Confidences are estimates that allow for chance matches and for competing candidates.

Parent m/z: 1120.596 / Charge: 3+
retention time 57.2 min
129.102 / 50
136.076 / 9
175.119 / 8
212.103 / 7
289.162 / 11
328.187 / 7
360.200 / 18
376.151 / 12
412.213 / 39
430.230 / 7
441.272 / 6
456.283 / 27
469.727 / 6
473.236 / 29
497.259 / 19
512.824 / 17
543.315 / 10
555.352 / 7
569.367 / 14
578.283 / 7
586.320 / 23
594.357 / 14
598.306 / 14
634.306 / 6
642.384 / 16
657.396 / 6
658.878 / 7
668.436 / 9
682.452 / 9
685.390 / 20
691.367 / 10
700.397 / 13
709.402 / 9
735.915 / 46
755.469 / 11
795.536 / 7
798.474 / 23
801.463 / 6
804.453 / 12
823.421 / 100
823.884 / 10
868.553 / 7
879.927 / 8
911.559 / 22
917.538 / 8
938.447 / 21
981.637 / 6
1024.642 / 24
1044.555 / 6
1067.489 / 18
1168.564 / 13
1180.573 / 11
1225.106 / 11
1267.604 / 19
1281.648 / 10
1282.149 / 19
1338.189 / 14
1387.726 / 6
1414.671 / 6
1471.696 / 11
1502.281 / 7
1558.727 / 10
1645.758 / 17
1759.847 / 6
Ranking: {"[+43.0058]-SVKDLVILLYETALLSSGFSLEDPQTHANR": "confident, 99%"}
Mods: carbamylation on the N-terminus
Share of listed intensity explained: 76%
Backbone bonds with an ion: 24 of 29
Residues the ladder does not order: S1-D4, A13-L14, P24-Q25
Annotation:
129.102 / 50 unassigned
136.076 / 9 immonium Y
175.119 / 8 y(1)
212.103 / 7 b(2)-H2O
289.162 / 11 y(2)
328.187 / 7 internal DLV
360.200 / 18 y(3)
376.151 / 12 unassigned
412.213 / 39 y(7)^2+
430.230 / 7 unassigned
441.272 / 6 internal DLVI
456.283 / 27 b(8)^2+
469.727 / 6 y(8)^2+
473.236 / 29 b(4)
497.259 / 19 y(4)
512.824 / 17 b(9)^2+
543.315 / 10 unassigned
555.352 / 7 unassigned
569.367 / 14 unassigned
578.283 / 7 unassigned
586.320 / 23 b(5)
594.357 / 14 b(10)^2+
598.306 / 14 y(5)
634.306 / 6 y(11)^2+
642.384 / 16 unassigned
657.396 / 6 a(6)
658.878 / 7 b(11)^2+
668.436 / 9 unassigned
682.452 / 9 unassigned
685.390 / 20 b(6)
691.367 / 10 unassigned
700.397 / 13 b(12)-H2O^2+
709.402 / 9 b(12)^2+
735.915 / 46 b(13)-H2O^2+
755.469 / 11 unassigned
795.536 / 7 unassigned
798.474 / 23 b(7)
801.463 / 6 b(14)^2+
804.453 / 12 unassigned
823.421 / 100 y(7)
823.884 / 10 unassigned
868.553 / 7 unassigned
879.927 / 8 y(16)^2+
911.559 / 22 b(8)
917.538 / 8 unassigned
938.447 / 21 y(8)
981.637 / 6 unassigned
1024.642 / 24 b(9)
1044.555 / 6 unassigned
1067.489 / 18 y(9)
1168.564 / 13 y(21)^2+
1180.573 / 11 y(10)
1225.106 / 11 y(22)^2+
1267.604 / 19 y(11)
1281.648 / 10 y(23)^2+
1282.149 / 19 y(23)^2+ isotope
1338.189 / 14 y(24)^2+
1387.726 / 6 y(25)^2+
1414.671 / 6 y(12)
1471.696 / 11 y(13)
1502.281 / 7 unassigned
1558.727 / 10 y(14)
1645.758 / 17 y(15)
1759.847 / 6 unassigned

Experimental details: Taxonomy: Homo sapiens. Sample conditions: clinical group: histologically normal; time: fetal; material: ovary; extract: basic reversed-phase peptide fractionation; method: basic reversed-phase fractionation, LTQ Orbitrap Velos; fraction: 04. The protein sample was treated with trypsin for digestion. Fragmentation method: HCD.